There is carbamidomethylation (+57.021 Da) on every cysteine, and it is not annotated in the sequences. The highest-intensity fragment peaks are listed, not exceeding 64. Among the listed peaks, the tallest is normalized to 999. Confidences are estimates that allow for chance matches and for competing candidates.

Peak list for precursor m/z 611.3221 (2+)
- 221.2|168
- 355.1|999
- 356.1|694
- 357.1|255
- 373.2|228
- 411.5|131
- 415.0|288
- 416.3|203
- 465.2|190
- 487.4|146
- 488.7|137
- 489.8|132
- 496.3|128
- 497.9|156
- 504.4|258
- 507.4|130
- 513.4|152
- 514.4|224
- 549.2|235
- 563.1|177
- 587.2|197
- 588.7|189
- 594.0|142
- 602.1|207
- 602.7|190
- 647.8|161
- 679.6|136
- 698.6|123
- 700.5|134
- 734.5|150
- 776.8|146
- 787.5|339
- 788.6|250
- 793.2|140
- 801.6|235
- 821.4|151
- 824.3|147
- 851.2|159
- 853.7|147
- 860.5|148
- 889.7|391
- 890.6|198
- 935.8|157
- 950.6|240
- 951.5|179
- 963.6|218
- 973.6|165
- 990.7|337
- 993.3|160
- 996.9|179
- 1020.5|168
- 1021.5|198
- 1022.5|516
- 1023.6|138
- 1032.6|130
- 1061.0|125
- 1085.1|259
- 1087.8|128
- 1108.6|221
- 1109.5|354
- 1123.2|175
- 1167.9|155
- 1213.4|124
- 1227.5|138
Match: ISAYSLVDPEK [0.99]
PTMs: none
Molecular formula: C55H88N12O19
Calculated mass: 1220.6289 Da
Precursor mass error: +0.6 ppm
Bond coverage: 8 of 10
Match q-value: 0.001
Source protein: Signal recognition particle subunit SRP72 (SRP72, O76094)
Protein's organism: Homo sapiens
Neutral mass: 1220.630 Da
Termini: one end was not made by the enzyme
Fragment matches: {"373.2": "y3", "587.2": "y5", "700.5": "y6", "787.5": "y7", "950.6": "y8", "1021.5": "y9", "1108.6": "y10", "734.5": "b7", "504.4": "b5-H2O", "951.5": "y8 13C"}

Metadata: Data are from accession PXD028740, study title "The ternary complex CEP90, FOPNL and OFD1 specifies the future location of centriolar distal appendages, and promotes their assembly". The sample originates from Homo sapiens. Experimental condition: strain: HEK293 Flp-In T-REx; material: centrosome-nucleus complexes; extract: streptavidin pull-down (BioID). Enzyme: trypsin. The peptide ions were fragmented by CID; the mass spectrometer was Orbitrap Fusion. Expect fragment mass errors of up to 0.5 m/z.